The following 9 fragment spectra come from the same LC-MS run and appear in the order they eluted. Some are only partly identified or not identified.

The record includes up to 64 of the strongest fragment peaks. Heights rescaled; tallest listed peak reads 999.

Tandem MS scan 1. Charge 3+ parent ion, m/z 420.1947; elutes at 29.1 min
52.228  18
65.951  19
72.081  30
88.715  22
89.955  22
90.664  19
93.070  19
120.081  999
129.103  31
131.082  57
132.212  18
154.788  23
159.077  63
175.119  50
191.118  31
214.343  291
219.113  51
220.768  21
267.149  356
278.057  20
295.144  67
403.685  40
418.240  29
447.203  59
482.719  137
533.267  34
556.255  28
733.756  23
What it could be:
1. FFASSDADKDR (very strong)
PTMs: none
Intensity explained: 78%
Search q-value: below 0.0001
Order taken from the database: S5-A7, K9-D10
Annotated peaks:
ion	m/z
imm F	120.08
a2	267.15
y9(2+)	482.72
b2	295.14
internal AS	159.08
y8(2+)	447.20
internal AS-CO	131.08
internal FA	219.11
y1	175.12
y7(2+)	403.69
y4	533.27
internal FA-CO	191.12
y3	418.24
y10(2+)	556.26

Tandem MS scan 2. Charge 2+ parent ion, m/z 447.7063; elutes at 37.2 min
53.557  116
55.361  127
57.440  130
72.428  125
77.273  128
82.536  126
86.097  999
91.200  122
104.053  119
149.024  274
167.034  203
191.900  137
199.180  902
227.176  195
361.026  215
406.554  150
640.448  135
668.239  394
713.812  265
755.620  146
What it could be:
1. LIDDC(+57.02)MK (weak)
Annotated peaks:
ion	m/z
imm L/I	86.10
a2	199.18
y5	668.24
b2	227.18
imm M	104.05

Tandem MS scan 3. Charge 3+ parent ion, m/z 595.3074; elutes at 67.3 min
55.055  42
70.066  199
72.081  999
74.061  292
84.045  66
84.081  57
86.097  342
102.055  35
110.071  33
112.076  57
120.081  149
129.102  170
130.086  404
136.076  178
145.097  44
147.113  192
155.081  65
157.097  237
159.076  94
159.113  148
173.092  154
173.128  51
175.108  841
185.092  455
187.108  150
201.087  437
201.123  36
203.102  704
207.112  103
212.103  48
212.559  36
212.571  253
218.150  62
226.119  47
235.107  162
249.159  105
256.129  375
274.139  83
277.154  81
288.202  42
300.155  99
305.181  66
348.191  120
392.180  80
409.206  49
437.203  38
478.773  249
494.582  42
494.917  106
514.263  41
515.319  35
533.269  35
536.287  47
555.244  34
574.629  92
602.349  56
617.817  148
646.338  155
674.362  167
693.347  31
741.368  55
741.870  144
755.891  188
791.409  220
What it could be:
1. TTAYLYDPEKSPLSAK (very strong)
PTMs: none
Intensity explained: 66%
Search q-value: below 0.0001
Order taken from the database: P8-K10, P12-L13
Annotated peaks:
ion	m/z
a2	175.11
b2	203.10
b2-H2O	185.09
y1-NH3	130.09
b3-H2O	256.13
imm L/I	86.10
y1(2+)	74.06
y9(2+)	478.77
y14(2+)	791.41
imm P	70.07
y1	147.11
y13(2+)	755.89
imm Y	136.08
y1-H2O	129.10
y12(2+)	674.36
internal AY	235.11
internal TA	173.09
y11(2+)	617.82
internal AYL	348.19
y5-H2O(2+)	249.16
internal AY-CO	207.11
internal SA	159.08
b3	274.14
internal YL	277.15
internal LYD	392.18
imm E-H2O	84.05
y3	305.18
internal TA-H2O	155.08
y2	218.15
imm K-NH3	84.08
y6	602.35
a4	409.21
y10(2+)	536.29
internal TA-CO	145.10
b4	437.20
y2-NH3	201.12
imm E	102.06
y5	515.32
internal YLYD	555.24

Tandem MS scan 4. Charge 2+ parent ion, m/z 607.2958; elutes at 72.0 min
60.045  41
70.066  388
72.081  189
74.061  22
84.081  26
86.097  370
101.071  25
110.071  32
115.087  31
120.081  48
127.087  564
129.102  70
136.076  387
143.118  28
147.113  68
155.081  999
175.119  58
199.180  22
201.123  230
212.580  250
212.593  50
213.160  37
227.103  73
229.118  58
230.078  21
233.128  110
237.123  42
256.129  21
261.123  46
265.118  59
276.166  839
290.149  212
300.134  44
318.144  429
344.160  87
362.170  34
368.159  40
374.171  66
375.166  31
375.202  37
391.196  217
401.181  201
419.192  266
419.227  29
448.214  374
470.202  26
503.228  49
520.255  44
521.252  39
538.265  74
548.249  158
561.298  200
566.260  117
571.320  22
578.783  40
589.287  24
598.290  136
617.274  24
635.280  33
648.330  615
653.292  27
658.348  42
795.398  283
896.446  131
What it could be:
1. GPYTFSIGDTR (very strong)
PTMs: none
Intensity explained: 85%
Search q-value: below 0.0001
Order taken from the database: none
Annotated peaks:
ion	m/z
b2	155.08
y2	276.17
y6	648.33
a2	127.09
b3	318.14
imm P	70.07
imm Y	136.08
y4	448.21
imm L/I	86.10
y7	795.40
b4	419.19
internal SI	201.12
y3	391.20
a3	290.15
b4-H2O	401.18
y5	561.30
b5-H2O	548.25
parent-H2O(2+)	598.29
y8	896.45
b5	566.26
internal PY-CO	233.13
internal PYT-H2O	344.16
a5	538.27
internal YT	265.12
y1	175.12
imm F	120.08
internal PY	261.12
b3-H2O	300.13
internal YT-CO	237.12
imm S	60.05
y10(2+)	578.78
y9-H2O(2+)	521.25
internal PYT	362.17
b6-H2O	635.28
b6	653.29
imm T	74.06

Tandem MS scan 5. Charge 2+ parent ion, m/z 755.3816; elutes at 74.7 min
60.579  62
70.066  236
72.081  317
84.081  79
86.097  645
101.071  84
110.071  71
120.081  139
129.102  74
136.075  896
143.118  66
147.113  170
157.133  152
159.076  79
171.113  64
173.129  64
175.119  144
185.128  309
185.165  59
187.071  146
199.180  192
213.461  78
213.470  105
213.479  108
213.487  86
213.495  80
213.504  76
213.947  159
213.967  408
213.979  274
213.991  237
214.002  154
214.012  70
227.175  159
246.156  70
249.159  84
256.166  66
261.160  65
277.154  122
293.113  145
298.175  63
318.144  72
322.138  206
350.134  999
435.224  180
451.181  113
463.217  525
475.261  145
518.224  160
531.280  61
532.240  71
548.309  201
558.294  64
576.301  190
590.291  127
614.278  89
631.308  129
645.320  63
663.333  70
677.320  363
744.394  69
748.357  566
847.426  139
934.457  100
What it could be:
1. GEYLLSVASDQTAR (very strong)
PTMs: none
Intensity explained: 64%
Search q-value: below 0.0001
Order taken from the database: G1-E2, Q11-T12
Annotated peaks:
ion	m/z
b3	350.13
imm Y	136.08
imm L/I	86.10
y7	748.36
b4	463.22
y6	677.32
imm V	72.08
a3	322.14
a5	548.31
internal LL-CO	199.18
b5	576.30
a4	435.22
internal LL	227.18
b2	187.07
internal EY	293.11
y4	475.26
y1	175.12
y8	847.43
y5	590.29
internal YL	277.15
y9	934.46
internal YL-CO	249.16
imm Q	101.07
a2	159.08
b6	663.33
y2	246.16
b7-H2O	744.39
internal VA-CO	143.12
internal VA	171.11
b5-H2O	558.29
b6-H2O	645.32

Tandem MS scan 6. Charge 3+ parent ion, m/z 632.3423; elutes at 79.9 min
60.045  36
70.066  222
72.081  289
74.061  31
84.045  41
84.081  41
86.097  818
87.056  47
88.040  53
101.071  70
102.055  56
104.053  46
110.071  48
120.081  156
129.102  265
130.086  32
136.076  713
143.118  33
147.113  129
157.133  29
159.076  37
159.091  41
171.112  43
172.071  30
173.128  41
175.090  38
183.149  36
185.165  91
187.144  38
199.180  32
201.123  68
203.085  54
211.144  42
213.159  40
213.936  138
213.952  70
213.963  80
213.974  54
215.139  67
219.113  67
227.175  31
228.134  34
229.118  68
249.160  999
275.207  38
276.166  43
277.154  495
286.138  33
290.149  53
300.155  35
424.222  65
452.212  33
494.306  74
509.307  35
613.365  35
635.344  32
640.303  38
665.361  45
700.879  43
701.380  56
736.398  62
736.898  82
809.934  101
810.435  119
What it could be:
1. YLFAALQAHELEAYKK (strong)
PTMs: none
Intensity explained: 67%
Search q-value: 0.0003
Order taken from the database: Y1-L2, L6-E12, A13-Y14
Annotated peaks:
ion	m/z
a2	249.16
imm L/I	86.10
imm Y	136.08
b2	277.15
y1-H2O	129.10
imm F	120.08
y1	147.11
y14(2+) iso1	810.44
y14(2+)	809.93
y13(2+) iso1	736.90
imm Q	101.07
internal FA	219.11
b3	424.22
y13(2+)	736.40
imm E	102.06
y12(2+) iso1	701.38
internal FAA	290.15
imm H	110.07
y11(2+)	665.36
y12(2+)	700.88
imm K-NH3	84.08
imm E-H2O	84.05
y2	275.21
y4	509.31
y1-NH3	130.09
y1(2+)	74.06

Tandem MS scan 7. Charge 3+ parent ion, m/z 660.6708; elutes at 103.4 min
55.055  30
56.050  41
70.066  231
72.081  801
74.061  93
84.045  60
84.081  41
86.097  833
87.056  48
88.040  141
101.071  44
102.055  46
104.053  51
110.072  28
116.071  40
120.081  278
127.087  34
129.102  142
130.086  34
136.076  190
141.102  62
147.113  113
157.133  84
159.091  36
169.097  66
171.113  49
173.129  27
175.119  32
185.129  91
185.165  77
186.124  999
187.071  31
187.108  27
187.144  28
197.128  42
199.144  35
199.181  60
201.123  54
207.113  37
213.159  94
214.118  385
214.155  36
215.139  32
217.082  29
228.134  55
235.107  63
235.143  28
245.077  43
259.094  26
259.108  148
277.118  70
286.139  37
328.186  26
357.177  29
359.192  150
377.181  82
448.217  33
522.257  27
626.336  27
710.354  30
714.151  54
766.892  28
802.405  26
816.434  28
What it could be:
1. NVYAIGDIAHYIQYPDK (strong)
PTMs: none
Intensity explained: 73%
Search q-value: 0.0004
Order taken from the database: N1-V2, G6-Q13, P15-D16
Annotated peaks:
ion	m/z
a2	186.12
imm L/I	86.10
imm V	72.08
b2	214.12
imm P	70.07
imm Y	136.08
y3	359.19
y1-H2O	129.10
imm D	88.04
y1	147.11
y1(2+)	74.06
internal AI	185.13
internal AI-CO	157.13
b3	377.18
internal YA	235.11
imm Q-NH3	84.05
internal IG	171.11
a1	87.06
imm Q	101.07
imm K-NH3	84.08
internal IGD	286.14
internal YA-CO	207.11
y1-NH3	130.09
b4	448.22
y12(2+)	710.35
internal AIGD	357.18
y13(2+)	766.89
imm H	110.07
y4	522.26
y14(2+)	802.41

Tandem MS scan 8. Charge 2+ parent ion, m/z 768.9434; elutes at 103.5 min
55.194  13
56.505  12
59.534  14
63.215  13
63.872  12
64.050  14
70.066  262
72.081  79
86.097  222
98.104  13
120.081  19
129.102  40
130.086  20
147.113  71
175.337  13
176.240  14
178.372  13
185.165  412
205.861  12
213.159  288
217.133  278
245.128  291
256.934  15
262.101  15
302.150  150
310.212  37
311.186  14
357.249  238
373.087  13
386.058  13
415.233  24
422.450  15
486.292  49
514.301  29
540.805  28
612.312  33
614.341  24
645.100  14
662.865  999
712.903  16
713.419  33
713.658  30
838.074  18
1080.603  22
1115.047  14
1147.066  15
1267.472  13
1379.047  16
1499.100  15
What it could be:
1. IVPFGPNVNIEPLK (very strong)
PTMs: none
Intensity explained: 90%
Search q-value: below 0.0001
Order taken from the database: I1-V2, P6-V8, N9-I10, P12-L13
Annotated peaks:
ion	m/z
y12(2+)	662.87
a2	185.17
internal PF	245.13
b2	213.16
internal PF-CO	217.13
imm P	70.07
y3	357.25
imm L/I	86.10
internal PFG	302.15
imm V	72.08
y1	147.11
y4	486.29
y1-H2O	129.10
b3	310.21
y6	713.42
internal PFGPNV	612.31
b5	514.30
y10(2+)	540.81
y11(2+)	614.34
y10	1080.60
y1-NH3	130.09
imm F	120.08

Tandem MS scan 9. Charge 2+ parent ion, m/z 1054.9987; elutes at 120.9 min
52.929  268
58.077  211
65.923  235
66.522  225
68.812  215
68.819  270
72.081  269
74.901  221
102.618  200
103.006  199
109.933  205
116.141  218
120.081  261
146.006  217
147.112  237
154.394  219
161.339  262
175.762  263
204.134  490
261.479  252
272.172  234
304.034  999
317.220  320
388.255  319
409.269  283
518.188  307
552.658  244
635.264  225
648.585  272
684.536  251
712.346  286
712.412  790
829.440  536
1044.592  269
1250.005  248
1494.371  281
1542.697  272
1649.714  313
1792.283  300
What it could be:
1. EFGDSVGSWPAFPDSAAALGK (strong)
PTMs: none
Intensity explained: 25%
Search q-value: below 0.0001
Order taken from the database: E1-V6, G7-F12, P13-A17
Annotated peaks:
ion	m/z
y9	829.44
y2	204.13
y3	317.22
y4	388.26
b5-H2O	518.19
imm V	72.08
imm F	120.08
y1	147.11
b6	635.26

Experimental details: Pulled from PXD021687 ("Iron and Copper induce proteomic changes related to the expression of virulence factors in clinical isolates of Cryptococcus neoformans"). Origin (species): Cryptococcus neoformans VNI. Experimental condition: strain: clinical isolate 2807 (VNI); material: cytoplasmic protein extract of yeast cells; medium: minimal medium. The peptides come from proteins digested with trypsin. Recorded on Q Exactive HF.